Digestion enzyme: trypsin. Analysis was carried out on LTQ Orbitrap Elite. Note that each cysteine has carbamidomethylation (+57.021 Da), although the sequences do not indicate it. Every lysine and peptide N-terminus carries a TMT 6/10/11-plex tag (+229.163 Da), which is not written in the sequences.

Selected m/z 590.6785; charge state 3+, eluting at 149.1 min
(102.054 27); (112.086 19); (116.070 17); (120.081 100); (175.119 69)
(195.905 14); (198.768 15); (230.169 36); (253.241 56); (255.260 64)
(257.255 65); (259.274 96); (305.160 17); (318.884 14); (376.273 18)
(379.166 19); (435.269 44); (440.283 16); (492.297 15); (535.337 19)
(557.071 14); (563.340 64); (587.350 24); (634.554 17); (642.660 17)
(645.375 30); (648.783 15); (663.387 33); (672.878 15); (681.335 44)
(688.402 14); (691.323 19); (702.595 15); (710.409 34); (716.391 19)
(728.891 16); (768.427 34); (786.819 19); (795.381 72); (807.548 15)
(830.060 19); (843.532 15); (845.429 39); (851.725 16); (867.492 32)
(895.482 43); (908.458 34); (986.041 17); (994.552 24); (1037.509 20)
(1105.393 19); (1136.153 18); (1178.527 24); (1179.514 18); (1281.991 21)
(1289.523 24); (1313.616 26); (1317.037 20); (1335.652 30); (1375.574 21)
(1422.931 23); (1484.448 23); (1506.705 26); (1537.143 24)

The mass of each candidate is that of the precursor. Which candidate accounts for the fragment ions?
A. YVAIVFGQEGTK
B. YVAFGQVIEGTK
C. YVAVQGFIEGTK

Result: B, YVAFGQVIEGTK. The matched b and y ions number 4 for A, 7 for B and 5 for C.

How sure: very strong, 99%
Matched peaks: 102.054 [imm(E)] | 120.081 [imm(F)] | 230.169 [intact tag] | 376.273 [y1] | 492.297 [b2] | 535.337 [a3] | 563.340 [b3] | 645.375 [y4-18] | 663.387 [y4] | 710.409 [b4] | 867.492 [a6] | 895.482 [b6] | 994.552 [b7]
Probable co-eluting peptide: ARFEELNMDLFR, charge 3, m/z 590.65; its peaks: 175.119 [y1] | 435.269 [y3] | 681.335 [y5] | 795.381 [y6] | 908.458 [y7] | 1037.509 [y8] | 1313.616 [y10] | 1335.652 [b9]